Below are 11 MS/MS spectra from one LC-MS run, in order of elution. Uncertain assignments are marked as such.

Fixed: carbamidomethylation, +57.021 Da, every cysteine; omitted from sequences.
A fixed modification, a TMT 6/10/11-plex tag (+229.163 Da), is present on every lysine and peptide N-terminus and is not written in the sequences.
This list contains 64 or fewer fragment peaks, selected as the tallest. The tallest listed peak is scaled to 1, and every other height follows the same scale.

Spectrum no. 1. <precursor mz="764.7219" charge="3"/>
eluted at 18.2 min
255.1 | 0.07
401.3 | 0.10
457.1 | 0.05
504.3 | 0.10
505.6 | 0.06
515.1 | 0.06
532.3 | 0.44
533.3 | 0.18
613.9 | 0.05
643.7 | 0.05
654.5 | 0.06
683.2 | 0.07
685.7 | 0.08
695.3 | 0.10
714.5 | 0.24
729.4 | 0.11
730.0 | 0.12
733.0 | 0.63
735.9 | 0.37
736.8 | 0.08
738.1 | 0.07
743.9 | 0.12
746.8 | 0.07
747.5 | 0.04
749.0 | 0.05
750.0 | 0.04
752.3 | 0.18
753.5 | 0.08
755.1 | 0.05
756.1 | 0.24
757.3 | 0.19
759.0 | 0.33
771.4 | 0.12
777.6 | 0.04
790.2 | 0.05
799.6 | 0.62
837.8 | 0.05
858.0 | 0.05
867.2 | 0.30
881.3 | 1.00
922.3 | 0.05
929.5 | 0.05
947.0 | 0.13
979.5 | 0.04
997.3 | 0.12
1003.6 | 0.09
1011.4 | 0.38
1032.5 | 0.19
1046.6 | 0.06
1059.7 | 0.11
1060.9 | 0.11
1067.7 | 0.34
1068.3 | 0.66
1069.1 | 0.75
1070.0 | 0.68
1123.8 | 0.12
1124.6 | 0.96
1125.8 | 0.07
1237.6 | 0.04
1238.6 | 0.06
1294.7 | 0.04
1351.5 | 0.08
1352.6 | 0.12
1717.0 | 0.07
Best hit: GNMPQR[Dimethyl]GGGGGSGGIGYPYPR [0.80]
What each peak is: 255.1 y2-NH3 | 401.3 b2 | 504.3 a3 | 532.3 y4 or b3 | 613.9 b11^2 | 685.7 b13^2 | 695.3 y5 | 714.5 b14^2 | 729.4 a5 | 752.3 y6 | 753.5 y6 13C | 759.0 precursor-H2O^3 | 771.4 b15^2 | 799.6 b16^2 | 881.3 y18^2 or b17^2 | 922.3 y8 | 929.5 b18^2 | 979.5 y9 | 1003.6 y20^2 | 1011.4 b19^2 | 1059.7 b20^2 | 1123.8 y11 | 1237.6 y13 | 1294.7 y14 | 1351.5 y15 | 1352.6 b13-H2O

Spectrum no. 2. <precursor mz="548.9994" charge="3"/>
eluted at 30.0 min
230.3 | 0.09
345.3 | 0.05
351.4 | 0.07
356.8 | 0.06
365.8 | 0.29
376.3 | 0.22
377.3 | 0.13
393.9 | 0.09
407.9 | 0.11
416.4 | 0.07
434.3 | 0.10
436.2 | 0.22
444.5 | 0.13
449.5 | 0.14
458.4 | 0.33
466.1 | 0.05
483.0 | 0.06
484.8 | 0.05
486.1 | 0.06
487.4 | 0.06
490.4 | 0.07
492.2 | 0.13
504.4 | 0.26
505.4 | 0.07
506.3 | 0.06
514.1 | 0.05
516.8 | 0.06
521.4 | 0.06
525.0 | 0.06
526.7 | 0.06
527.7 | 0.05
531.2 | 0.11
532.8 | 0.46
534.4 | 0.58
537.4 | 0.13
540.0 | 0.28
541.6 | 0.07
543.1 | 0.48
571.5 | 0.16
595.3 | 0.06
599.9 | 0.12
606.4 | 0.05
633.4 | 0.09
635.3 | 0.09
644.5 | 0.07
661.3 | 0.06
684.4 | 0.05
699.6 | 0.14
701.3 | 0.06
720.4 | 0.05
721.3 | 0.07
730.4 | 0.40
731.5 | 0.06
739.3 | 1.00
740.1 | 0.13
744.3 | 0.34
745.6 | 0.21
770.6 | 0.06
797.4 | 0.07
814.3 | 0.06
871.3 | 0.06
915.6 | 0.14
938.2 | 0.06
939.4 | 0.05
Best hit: RFPALTPEQK [0.99]
Modified residues: only the fixed ones; Explained intensity: 31%; Cleavages seen: 5 of 9; Source protein: Fructose-bisphosphate aldolase B (Aldob, Q91Y97); Residues the ladder does not order: R1-L5
What each peak is: 365.8 y4^2 | 376.3 y1 | 416.4 y5^2 | 449.5 b6-H2O^2 | 458.4 b6^2 | 487.4 y2-NH3 | 504.4 y2 | 543.1 precursor-H2O^3 | 571.5 b8^2 | 633.4 y3 | 635.3 b9^2 | 730.4 y4 | 731.5 y4 13C | 915.6 b6

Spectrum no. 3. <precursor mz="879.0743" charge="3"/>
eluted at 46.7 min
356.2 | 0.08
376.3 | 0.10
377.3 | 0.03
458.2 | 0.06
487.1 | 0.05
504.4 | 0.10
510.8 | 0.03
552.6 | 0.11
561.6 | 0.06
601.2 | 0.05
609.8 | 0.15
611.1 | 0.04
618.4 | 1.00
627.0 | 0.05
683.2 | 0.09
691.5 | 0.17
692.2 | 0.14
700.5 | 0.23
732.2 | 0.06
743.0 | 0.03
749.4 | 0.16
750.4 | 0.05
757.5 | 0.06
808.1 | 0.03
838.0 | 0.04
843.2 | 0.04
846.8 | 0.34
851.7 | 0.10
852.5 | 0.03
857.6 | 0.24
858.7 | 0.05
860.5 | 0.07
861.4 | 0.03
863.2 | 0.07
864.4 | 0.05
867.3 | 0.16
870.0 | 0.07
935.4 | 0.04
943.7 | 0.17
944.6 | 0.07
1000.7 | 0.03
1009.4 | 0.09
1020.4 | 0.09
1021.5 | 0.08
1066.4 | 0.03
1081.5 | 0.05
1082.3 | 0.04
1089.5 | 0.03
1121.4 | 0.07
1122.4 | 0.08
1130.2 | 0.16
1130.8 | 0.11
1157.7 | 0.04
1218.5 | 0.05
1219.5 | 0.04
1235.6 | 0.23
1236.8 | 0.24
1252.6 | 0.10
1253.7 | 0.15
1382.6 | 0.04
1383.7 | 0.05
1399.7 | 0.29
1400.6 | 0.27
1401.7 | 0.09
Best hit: NNPSTNYTMM[Oxidation]PEEMMNQK at M+1 [0.85]
Modified residues: oxidation on M10; Explained intensity: 53%; Cleavages seen: 10 of 17; Source protein: Sulfotransferase 1E1 (Sult1e1, P49891); Residues the ladder does not order: N1-N2, P3-N6, P11-M14
What each peak is: 376.3 y1 | 377.3 y1 13C | 458.2 b2 | 504.4 y2 | 618.4 y3 | 627.0 b9^2 | 692.2 y9^2 | 700.5 b10^2 | 749.4 y4 | 750.4 y4 13C | 757.5 y10^2 | 857.6 b6 | 858.7 b6 13C | 943.7 b14^2 | 1009.4 y6 or b15^2 | 1020.4 b7 | 1130.2 b17^2 | 1235.6 y8 | 1252.6 b9 | 1382.6 y9 | 1399.7 b10 | 1400.6 b10 13C

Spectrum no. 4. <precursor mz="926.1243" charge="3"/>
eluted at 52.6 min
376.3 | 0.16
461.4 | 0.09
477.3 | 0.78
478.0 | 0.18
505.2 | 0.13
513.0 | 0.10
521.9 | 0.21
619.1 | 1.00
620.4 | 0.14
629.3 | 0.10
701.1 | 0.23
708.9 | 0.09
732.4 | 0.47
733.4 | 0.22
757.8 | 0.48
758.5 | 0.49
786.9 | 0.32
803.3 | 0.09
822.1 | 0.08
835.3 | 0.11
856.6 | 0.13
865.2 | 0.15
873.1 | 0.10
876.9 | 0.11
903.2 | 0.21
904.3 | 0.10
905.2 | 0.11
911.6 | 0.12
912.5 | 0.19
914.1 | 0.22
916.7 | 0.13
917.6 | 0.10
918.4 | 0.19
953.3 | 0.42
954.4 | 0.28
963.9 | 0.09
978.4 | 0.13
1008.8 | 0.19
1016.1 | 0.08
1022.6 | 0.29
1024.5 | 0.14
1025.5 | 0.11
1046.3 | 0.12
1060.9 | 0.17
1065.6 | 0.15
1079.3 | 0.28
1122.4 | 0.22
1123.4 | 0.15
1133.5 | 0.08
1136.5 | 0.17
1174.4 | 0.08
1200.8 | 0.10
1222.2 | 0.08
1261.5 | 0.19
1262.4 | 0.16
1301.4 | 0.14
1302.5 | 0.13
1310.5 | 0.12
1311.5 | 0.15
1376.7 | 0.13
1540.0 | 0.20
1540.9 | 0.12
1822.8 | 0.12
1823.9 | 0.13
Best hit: RYTMGDAPDYDQSQWLNEK at M+1 [0.99]
Modified residues: only the fixed ones; Explained intensity: 54%; Cleavages seen: 11 of 18; Source protein: Glutathione S-transferase Mu 7 (Gstm7, Q80W21); Residues the ladder does not order: R1-D6, P8-Y10
What each peak is: 376.3 y1 | 477.3 b6^2 | 505.2 y2 | 513.0 b7^2 | 619.1 y3 | 732.4 y4 | 733.4 y4 13C | 757.8 b11^2 | 822.1 b12^2 | 865.2 b13^2 | 876.9 y12^2 | 918.4 y5 | 953.3 b6 | 954.4 b6 13C | 1022.6 b15^2 | 1024.5 b7 | 1025.5 b7 13C | 1046.3 y6 | 1079.3 b16^2 | 1133.5 y7 | 1136.5 b17^2 | 1200.8 b18^2 | 1261.5 y8 | 1262.4 y8 13C | 1376.7 y9 | 1822.8 y13 | 1823.9 y13 13C

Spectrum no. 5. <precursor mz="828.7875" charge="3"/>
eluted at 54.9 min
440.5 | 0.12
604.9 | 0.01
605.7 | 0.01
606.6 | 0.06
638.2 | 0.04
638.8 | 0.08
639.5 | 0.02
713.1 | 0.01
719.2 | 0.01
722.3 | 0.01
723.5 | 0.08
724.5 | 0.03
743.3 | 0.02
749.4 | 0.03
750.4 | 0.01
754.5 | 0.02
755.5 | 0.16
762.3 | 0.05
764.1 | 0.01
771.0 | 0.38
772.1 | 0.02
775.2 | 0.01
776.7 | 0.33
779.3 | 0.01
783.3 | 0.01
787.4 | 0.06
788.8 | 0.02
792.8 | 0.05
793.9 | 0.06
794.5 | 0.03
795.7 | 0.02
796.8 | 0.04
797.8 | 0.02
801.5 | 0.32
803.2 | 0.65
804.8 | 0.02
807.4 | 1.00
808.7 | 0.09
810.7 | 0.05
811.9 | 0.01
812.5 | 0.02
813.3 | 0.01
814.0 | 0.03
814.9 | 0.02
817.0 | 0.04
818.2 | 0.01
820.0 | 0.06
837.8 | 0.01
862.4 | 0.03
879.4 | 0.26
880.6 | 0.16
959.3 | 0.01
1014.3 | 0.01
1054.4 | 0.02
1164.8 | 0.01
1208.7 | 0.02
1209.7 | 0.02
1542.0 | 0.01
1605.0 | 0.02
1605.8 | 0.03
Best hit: M[Oxidation]IMATNRPDTLDPALLRPGR at M+1 [0.40]; or MIM[Oxidation]ATNRPDTLDPALLRPGR at M+1 [0.20]
Same sequence; the site is what is uncertain.
What each peak is for the first candidate: 440.5 y8^2 | 793.9 b12-H2O^2 | 803.2 b12^2 | 879.4 y8 | 880.6 y8 13C | 1054.4 y19^2 | 1208.7 y11

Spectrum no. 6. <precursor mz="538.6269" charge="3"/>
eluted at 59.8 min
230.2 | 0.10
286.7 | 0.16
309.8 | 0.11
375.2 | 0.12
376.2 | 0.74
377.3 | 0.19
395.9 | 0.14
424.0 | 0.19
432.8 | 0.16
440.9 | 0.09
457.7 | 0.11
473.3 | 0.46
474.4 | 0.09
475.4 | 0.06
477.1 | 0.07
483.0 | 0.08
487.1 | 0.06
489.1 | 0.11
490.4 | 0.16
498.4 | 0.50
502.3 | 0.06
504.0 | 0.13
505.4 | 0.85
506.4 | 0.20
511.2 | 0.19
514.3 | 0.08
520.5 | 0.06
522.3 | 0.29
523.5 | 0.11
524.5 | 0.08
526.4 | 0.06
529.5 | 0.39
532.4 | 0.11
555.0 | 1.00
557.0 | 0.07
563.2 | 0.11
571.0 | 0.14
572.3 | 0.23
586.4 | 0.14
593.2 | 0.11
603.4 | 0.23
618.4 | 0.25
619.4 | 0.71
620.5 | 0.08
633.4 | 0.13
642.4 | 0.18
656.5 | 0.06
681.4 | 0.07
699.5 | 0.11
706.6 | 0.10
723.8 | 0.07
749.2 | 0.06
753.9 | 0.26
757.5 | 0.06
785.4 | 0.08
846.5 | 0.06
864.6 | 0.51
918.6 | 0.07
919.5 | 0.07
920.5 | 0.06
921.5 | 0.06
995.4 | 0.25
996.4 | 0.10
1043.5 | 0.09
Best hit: FADETAMLEK at M+1 [0.99]
Modified residues: only the fixed ones; Explained intensity: 46%; Cleavages seen: 5 of 9; Source protein: Prolyl-tRNA synthetase associated domain-containing protein 1 (Prorsd1, Q9D820); Residues the ladder does not order: F1-D3, E4-A6
What each peak is: 309.8 y3^2 | 375.2 y4^2 | 376.2 y1 | 377.3 y1 13C | 432.8 b6^2 | 498.4 b7^2 | 505.4 y2 | 506.4 y2 13C | 532.4 precursor-H2O^3 | 555.0 b8^2 | 563.2 b3 | 618.4 y3 | 619.4 b9^2 | 846.5 b6-H2O | 995.4 b7 | 996.4 b7 13C

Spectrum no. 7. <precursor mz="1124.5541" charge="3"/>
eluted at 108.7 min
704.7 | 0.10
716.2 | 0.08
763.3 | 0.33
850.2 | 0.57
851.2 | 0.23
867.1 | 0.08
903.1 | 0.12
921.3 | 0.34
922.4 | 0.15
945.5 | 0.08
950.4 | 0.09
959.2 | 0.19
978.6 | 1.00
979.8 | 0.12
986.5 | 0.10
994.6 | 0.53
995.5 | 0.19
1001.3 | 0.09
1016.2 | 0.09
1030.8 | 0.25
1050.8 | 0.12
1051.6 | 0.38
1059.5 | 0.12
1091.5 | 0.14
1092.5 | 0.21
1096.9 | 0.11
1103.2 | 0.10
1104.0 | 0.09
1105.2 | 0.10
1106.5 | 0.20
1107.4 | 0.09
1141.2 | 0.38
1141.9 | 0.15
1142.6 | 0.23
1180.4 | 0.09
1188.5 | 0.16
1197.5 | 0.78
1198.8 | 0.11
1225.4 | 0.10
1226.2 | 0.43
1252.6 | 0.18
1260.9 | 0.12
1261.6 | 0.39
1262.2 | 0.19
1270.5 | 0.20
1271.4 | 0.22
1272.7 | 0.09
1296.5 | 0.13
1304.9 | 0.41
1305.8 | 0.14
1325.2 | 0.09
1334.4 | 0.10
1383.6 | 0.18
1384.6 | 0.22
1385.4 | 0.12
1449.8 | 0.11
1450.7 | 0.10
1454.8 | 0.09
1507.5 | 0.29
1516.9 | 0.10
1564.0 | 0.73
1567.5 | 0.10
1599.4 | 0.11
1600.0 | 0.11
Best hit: GAHILGPGAGEMVNEAALALEYGASCEDIAR [0.99]
Modified residues: only the fixed ones; Explained intensity: 59%; Cleavages seen: 13 of 30; Source protein: Dihydrolipoyl dehydrogenase, mitochondrial (Dld, O08749); Residues the ladder does not order: G1-E11, M12-A17, C26-E27, D28-I29
What each peak is: 763.3 y6 | 850.2 y7 | 851.2 y7 13C | 903.1 b17^2 | 921.3 y8 | 922.4 y8 13C | 978.6 y9 | 979.8 y9 13C | 1051.6 b20^2 | 1092.5 y20^2 | 1141.2 y10 | 1197.5 b22^2 | 1226.2 b23^2 | 1252.6 b24-H2O^2 or y11-H2O | 1261.6 b24^2 | 1270.5 y11 | 1304.9 b25^2 | 1383.6 y12 | 1449.8 b27^2 | 1454.8 y13 | 1507.5 b28^2 or y29^2 | 1564.0 b29^2 | 1567.5 y14 | 1599.4 b30^2

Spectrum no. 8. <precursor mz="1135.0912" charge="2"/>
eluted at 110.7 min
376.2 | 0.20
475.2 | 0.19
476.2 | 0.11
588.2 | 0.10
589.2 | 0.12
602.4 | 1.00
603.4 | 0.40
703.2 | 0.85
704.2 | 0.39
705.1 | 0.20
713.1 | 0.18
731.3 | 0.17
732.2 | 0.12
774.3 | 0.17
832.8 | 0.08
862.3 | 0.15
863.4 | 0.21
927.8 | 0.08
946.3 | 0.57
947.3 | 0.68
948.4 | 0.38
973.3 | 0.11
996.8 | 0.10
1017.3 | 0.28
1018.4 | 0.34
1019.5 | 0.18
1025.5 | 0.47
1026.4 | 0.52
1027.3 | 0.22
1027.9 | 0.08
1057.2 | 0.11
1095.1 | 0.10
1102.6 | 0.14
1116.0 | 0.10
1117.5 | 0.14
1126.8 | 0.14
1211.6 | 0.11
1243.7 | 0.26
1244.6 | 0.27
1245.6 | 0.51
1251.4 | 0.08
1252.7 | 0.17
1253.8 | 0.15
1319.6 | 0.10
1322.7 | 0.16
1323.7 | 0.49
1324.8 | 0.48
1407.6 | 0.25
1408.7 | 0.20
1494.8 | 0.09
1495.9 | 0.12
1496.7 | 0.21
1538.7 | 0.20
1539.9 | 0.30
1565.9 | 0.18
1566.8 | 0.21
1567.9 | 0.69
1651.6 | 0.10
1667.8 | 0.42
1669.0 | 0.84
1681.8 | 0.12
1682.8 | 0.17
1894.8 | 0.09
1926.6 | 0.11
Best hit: N[Deamidated]MIDAGDALIYMEPEK [0.65]; or NMIDAGDALIYMEPEK at M+1 [0.25]
Deamidation and a 13C precursor both add about 1 Da.
Source protein: Leucine--tRNA ligase, cytoplasmic (Lars1, Q8BMJ2)
What each peak is for the first candidate: 376.2 y1 | 476.2 b2 | 589.2 b3 | 602.4 y3 | 603.4 y3 13C | 731.3 y4 | 832.8 y13-NH3^2 | 862.3 y5 | 947.3 b7 | 948.4 b7 13C | 1018.4 b8 | 1019.5 b8 13C | 1025.5 y6 | 1244.6 b10 | 1322.7 y9 | 1407.6 b11 | 1408.7 b11 13C | 1494.8 y11 | 1538.7 b12 | 1565.9 y12 | 1566.8 y12 13C | 1667.8 b13

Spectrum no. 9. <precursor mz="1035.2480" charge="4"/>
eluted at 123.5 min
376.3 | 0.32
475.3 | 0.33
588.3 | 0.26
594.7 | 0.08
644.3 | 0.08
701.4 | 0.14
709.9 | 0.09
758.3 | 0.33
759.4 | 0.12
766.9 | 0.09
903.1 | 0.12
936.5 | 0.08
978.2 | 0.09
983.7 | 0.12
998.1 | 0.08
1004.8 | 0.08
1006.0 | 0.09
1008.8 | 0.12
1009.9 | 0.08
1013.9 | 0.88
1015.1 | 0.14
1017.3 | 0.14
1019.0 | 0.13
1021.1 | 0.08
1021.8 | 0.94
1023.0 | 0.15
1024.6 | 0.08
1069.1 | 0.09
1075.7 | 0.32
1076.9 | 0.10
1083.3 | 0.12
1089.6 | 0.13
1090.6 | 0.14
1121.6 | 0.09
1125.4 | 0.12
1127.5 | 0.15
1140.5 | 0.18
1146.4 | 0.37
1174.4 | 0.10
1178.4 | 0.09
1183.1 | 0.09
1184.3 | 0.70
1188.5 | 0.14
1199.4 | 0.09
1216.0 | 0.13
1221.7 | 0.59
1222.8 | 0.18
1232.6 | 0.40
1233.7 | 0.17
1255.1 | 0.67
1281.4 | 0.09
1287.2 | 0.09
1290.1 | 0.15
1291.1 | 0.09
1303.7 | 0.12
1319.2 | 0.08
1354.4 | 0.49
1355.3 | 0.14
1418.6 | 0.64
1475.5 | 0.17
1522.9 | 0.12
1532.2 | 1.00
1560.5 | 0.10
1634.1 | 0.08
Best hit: DADCAPEEAVMIGDDCRDDVDGAQNIGM[Oxidation]LGILVK at M+1 [0.95]
Modified residues: oxidation on M28; Explained intensity: 31%; Cleavages seen: 15 of 33; Source protein: Haloacid dehalogenase-like hydrolase domain-containing protein 2 (Hdhd2, Q3UGR5); Residues the ladder does not order: D1-A9, V10-M11, G13-D18, G22-A23, Q24-I26, G27-M28
What each peak is: 376.3 y1 | 475.3 y2 | 588.3 y3 | 701.4 y4 | 758.3 y5 | 759.4 y5 13C | 1075.7 y8 | 1125.4 b18^2 | 1174.4 b19-NH3^2 or b19-H2O^2 | 1183.1 b19^2 | 1188.5 b9 | 1232.6 b20^2 | 1290.1 b21^2 | 1303.7 y22^2 | 1354.4 b23^2 | 1418.6 b11 | 1475.5 y25^2 or b25^2 | 1634.1 b28^2

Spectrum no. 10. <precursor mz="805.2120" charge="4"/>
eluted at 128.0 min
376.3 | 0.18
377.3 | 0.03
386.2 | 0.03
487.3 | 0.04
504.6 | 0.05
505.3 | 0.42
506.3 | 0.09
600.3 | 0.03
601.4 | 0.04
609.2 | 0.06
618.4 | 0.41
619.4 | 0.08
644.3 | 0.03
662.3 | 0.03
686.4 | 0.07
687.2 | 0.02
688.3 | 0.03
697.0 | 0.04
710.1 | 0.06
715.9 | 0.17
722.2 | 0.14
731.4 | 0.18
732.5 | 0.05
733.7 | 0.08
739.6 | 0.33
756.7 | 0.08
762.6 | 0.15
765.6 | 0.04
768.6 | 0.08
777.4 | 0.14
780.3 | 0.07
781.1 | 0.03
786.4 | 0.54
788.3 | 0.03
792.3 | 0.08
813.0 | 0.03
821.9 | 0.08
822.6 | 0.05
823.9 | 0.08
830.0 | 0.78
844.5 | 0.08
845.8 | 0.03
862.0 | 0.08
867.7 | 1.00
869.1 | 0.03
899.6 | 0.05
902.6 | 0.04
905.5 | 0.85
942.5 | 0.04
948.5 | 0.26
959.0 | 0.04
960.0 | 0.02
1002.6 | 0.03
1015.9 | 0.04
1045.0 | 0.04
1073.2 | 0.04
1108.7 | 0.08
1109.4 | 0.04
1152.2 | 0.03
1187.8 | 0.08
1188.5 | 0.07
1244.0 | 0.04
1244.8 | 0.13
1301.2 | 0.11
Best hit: ALKPGEFGLASICNGGGGASALLIEK [0.99]
Modified residues: only the fixed ones; Explained intensity: 28%; Cleavages seen: 14 of 25; Source protein: Acetyl-CoA acetyltransferase, mitochondrial (Acat1, Q8QZT1); Residues the ladder does not order: A1-L9, C13-N14
What each peak is: 376.3 y1 | 377.3 y1 13C | 487.3 y2-H2O | 505.3 y2 | 506.3 y2 13C | 618.4 y3 | 619.4 y3 13C | 686.4 b9^2 | 722.2 b10^2 | 731.4 y4 | 732.5 y4 13C | 756.7 b11-H2O^2 | 765.6 b11^2 | 821.9 b12^2 | 844.5 y5 | 959.0 b14^2 | 1002.6 y7 | 1073.2 b18^2 | 1108.7 b19^2 | 1152.2 b20^2 | 1244.8 y11

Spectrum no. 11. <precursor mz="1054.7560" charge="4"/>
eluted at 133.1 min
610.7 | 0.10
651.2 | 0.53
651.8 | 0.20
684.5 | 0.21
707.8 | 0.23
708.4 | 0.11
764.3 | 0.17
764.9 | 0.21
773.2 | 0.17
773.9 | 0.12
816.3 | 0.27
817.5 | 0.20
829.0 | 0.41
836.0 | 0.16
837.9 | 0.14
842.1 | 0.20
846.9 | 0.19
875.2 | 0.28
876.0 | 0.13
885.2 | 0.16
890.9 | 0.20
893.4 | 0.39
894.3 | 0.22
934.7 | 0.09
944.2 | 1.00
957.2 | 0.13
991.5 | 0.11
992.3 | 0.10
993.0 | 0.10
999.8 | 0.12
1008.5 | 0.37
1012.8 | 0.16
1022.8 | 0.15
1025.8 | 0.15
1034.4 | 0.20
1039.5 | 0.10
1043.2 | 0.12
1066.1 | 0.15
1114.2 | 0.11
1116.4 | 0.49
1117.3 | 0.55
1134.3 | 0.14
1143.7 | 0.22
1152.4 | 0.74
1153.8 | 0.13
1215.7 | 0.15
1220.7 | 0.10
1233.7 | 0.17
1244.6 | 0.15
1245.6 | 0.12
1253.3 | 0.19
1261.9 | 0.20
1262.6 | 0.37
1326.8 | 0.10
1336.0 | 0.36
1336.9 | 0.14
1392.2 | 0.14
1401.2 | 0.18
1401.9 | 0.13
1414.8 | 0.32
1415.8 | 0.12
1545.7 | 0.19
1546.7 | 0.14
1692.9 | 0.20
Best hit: NEEDVGAGDQGLMFGYATDETEECM[Oxidation]PLTIVLAHK at M+1 [0.85]
Modified residues: oxidation on M25; Explained intensity: 46%; Cleavages seen: 14 of 33; Source protein: S-adenosylmethionine synthase isoform type-1 (Mat1a, Q91X83); Residues the ladder does not order: N1-V5, G6-A7, G8-Q10, G11-L12, A17-T18, E20-T21, E23-C24, P26-K34
What each peak is: 684.5 y10^2 | 816.3 b5 | 829.0 y12^2 | 890.9 y21^3 | 893.4 y13^2 | 934.7 y22^3 | 944.2 b7 | 1008.5 y15^2 | 1043.2 b18^2 | 1116.4 b9 or y17^2 | 1152.4 y18^2 | 1215.7 b21^2 | 1220.7 y9 | 1233.7 y19^2 | 1244.6 b10 | 1245.6 b10 13C | 1336.0 y21^2 | 1401.2 y22^2 | 1414.8 b12 | 1415.8 b12 13C | 1545.7 b13 | 1692.9 b14

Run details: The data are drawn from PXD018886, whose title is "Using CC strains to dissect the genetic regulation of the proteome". Organism: Mus musculus. Experimental condition: material: liver; strain: Collaborative Cross inbred strains (mixed); mixed: 10 Collaborative Cross mice of both sexes plus pooled reference channel. The digesting enzyme was trypsin. How were the spectra acquired? On Orbitrap Fusion Lumos, using CID. Expect fragment mass errors of up to 0.5 m/z.